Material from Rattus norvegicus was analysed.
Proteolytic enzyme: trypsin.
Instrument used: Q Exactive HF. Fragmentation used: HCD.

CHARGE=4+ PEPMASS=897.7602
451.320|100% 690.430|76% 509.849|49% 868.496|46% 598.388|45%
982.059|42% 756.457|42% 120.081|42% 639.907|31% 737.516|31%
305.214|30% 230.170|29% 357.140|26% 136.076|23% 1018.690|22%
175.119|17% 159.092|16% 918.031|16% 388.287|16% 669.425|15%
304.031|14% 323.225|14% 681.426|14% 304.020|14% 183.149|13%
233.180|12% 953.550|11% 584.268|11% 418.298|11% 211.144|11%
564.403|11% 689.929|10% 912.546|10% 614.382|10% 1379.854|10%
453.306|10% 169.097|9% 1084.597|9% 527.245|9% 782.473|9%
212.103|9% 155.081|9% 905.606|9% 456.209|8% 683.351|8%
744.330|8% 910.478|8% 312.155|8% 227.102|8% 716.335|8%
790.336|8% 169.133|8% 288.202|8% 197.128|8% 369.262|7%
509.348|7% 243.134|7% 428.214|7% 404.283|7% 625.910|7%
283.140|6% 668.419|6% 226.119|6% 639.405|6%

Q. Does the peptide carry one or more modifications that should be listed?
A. Yes, the peptide carries a TMTpro tag on the N-terminus, a TMTpro tag on K1 and a TMTpro tag on K27.

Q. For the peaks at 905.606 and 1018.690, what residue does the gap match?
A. The observed gap, 113.084, agrees with the residue mass of leucine or isoleucine (L/I), 113.084.

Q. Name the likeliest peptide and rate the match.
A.
* [+304.2071]-K[+304.2071]PALPYTPGSDVAGIIESVGDGVSAFK[+304.2071] (almost certain, 99%)

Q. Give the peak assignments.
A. {"120.081": "immonium F", "136.076": "immonium Y", "155.081": "int PG", "169.097": "int PA", "183.149": "int LP-CO", "211.144": "int LP", "243.134": "int IE", "305.214": "intact tag", "357.140": "int PGSD", "369.262": "b1++", "451.320": "y1", "453.306": "b3++", "456.209": "int PGSDV", "509.849": "b4++", "527.245": "int PGSDVA", "598.388": "y2", "639.907": "b6++", "669.425": "y3", "681.426": "b7-H2O++", "690.430": "b7++", "737.516": "b1", "756.457": "y4", "868.496": "b11++", "905.606": "b3", "912.546": "y6", "918.031": "b12++", "953.550": "b13++", "982.059": "b14++", "1018.690": "b4", "1084.597": "y8", "1379.854": "b7"}

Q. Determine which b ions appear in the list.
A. b1, b3, b4, b6, b7, b11, b12, b13 and b14.